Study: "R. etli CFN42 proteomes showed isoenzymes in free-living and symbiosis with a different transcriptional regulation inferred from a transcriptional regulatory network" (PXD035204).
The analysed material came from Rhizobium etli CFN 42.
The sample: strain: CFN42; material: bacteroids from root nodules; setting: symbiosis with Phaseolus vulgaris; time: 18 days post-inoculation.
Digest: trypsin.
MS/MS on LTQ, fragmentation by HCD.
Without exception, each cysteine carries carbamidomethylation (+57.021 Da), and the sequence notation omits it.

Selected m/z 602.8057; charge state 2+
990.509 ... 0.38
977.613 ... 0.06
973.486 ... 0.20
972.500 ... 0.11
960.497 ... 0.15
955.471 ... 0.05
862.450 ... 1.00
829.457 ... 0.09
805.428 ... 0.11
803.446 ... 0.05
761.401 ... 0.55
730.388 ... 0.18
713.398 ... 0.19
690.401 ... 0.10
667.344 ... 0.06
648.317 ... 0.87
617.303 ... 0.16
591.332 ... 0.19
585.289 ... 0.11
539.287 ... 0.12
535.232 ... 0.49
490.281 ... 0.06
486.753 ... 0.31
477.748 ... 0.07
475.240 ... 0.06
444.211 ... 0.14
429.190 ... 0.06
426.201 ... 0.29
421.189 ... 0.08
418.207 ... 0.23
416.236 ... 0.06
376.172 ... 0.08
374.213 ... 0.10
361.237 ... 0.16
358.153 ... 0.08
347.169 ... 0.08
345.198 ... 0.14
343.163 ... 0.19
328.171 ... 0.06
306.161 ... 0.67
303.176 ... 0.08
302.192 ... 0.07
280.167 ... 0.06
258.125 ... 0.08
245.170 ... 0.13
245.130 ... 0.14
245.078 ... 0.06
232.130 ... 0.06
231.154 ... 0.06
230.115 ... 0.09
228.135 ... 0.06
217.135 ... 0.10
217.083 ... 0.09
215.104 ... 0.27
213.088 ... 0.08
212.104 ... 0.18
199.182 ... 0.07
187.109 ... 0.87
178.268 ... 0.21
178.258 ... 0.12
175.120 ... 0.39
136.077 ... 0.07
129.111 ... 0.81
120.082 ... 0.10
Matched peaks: 175.12 -> y1, 306.16 -> y2, 421.19 -> y3, 535.23 -> y4, 648.32 -> y5, 761.40 -> y6, 862.45 -> y7, 990.51 -> y8, 215.10 -> b2, 343.16 -> b3, 444.21 -> b4, 972.50 -> y8-H2O, 973.49 -> y8-NH3, 486.75 -> y8-H2O²⁺, 426.20 -> b4-H2O, 539.29 -> b5-H2O, 187.11 -> a2, 212.10 -> internal-QT-H2O, 228.14 -> internal-VQ, 230.12 -> internal-QT
Proposed sequence: DVQTLINDMR
Confidence: 0.99
Modified residues: none | Theoretical neutral mass: 1203.5918 Da | Share of listed intensity explained: 59% | Neutral mass: 1203.597 Da